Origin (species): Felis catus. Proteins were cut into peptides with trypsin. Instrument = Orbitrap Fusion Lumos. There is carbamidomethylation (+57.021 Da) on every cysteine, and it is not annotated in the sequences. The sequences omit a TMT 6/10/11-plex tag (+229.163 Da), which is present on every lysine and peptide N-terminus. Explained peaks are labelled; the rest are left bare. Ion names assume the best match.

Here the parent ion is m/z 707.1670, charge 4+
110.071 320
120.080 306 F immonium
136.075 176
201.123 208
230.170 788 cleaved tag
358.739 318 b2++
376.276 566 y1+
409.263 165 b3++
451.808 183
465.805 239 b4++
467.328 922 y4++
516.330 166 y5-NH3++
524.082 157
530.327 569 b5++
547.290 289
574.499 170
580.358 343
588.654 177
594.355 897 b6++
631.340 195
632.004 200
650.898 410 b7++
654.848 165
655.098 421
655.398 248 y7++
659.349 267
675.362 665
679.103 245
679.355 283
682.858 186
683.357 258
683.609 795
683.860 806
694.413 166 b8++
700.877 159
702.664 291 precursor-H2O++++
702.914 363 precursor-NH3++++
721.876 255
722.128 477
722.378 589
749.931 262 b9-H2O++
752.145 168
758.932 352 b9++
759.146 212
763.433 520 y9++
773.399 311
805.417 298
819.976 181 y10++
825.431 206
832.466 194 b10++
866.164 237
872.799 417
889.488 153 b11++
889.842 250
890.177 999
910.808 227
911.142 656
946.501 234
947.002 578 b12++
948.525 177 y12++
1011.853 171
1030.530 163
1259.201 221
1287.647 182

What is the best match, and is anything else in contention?
KETLEQLSEFNDSLKK
ID confidence: 0.99
Runners-up: nothing close